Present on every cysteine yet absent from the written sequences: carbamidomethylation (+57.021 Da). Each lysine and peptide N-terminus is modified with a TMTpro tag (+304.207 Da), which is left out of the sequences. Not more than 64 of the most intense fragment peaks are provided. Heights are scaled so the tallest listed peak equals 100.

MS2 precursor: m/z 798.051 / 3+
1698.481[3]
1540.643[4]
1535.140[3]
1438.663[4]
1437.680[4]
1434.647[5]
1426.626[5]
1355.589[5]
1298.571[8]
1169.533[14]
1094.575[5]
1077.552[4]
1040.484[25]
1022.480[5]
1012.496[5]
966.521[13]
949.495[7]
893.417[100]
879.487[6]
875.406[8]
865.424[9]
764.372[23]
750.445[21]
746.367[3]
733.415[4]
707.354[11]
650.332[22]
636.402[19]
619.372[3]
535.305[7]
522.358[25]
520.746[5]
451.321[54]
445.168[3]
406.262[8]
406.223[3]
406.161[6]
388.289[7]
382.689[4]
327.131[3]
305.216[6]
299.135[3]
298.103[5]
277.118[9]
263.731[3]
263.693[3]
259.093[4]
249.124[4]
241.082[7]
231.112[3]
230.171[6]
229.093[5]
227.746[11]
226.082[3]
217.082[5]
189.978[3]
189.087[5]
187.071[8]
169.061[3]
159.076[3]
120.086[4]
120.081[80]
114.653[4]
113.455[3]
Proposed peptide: TEDGGEFEEGASENNAK
Reliability: 99%
Modified residues: only the fixed ones
Bond coverage: 16 of 16
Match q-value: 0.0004
Precursor neutral mass: 2391.131 Da
Stretches of unproven order: none
Marked peaks: 451.32 -> y1+, 522.36 -> y2+, 636.40 -> y3+, 750.45 -> y4+, 879.49 -> y5+, 966.52 -> y6+, 1094.58 -> y8+, 406.26 -> b1+, 535.31 -> b2+, 650.33 -> b3+, 707.35 -> b4+, 764.37 -> b5+, 893.42 -> b6+, 1040.48 -> b7+, 1169.53 -> b8+, 1298.57 -> b9+, 1355.59 -> b10+, 1426.63 -> b11+, 619.37 -> y3-NH3+, 733.42 -> y4-NH3+, 949.50 -> y6-NH3+, 1077.55 -> y8-NH3+, 746.37 -> b5-H2O+, 875.41 -> b6-H2O+, 1022.48 -> b7-H2O+, 865.42 -> a6+, 1012.50 -> a7+, 159.08 -> int(AS), 169.06 -> int(GE-H2O), 187.07 -> int(GE), 189.09 -> int(SE-CO), 217.08 -> int(SE), 229.09 -> int(NN), 241.08 -> int(EE-H2O), 249.12 -> int(EF-CO), 259.09 -> int(EE), 277.12 -> int(EF), 406.16 -> int(EFE), 445.17 -> int(SENN), 120.08 -> F immonium, 305.22 -> cleaved tag

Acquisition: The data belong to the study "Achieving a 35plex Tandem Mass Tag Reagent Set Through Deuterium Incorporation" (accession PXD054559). The sample originates from Homo sapiens. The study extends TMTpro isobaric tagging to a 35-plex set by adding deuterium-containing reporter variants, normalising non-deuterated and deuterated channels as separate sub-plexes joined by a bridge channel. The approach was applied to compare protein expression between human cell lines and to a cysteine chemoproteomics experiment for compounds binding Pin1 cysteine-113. Experimental condition: material: cells. Proteolytic enzyme: trypsin. The technique used to fragment the peptides was HCD.